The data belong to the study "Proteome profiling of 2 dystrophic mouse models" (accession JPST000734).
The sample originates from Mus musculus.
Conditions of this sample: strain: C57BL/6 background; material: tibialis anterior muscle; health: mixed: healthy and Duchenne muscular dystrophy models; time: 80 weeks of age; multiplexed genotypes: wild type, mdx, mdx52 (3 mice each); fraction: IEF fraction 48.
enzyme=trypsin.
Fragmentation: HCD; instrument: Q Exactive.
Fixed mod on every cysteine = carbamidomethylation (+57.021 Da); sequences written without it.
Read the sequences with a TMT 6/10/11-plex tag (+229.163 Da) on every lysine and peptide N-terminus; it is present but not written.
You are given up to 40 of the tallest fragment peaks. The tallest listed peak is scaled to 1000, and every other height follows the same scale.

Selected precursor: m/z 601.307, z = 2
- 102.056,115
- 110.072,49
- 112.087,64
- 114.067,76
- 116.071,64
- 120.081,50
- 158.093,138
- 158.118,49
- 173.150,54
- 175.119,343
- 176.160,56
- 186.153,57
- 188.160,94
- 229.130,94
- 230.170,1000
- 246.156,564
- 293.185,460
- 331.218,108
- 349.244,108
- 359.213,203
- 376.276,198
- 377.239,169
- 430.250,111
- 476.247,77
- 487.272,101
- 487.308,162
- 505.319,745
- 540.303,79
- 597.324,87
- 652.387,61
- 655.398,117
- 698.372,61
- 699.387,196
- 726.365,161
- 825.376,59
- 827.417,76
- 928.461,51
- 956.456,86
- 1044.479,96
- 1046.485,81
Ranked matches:
1. FYGETEAR | 99%
Modified residues: only the fixed ones | Molecular formula: C51[13C]4H81N12[15N]O17 | Calculated mass: 1200.5978 Da | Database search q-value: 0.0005 | Protein match: ATPase family gene 2 protein homolog A (Afg2a, Q3UMC0) | Location: 427-434 | Taxon: Mus musculus | Measured neutral mass: 1200.599 Da | Residues the ladder does not order: none
Labelled peaks: 175.119 -> y1 +R, 246.156 -> y2 +A, 476.247 -> y4 +TE, 825.376 -> y7 +YGE, 377.239 -> b1 +F, 540.303 -> b2 +Y, 597.324 -> b3 +G, 726.365 -> b4 +E, 827.417 -> b5 +T, 956.456 -> b6 +E, 158.093 -> y1-NH3, 229.130 -> y2-NH3, 349.244 -> a1, 698.372 -> a4, 928.461 -> a6, 102.056 -> E immonium, 112.087 -> R-NH3 immonium, 120.081 -> F immonium, 230.170 -> whole tag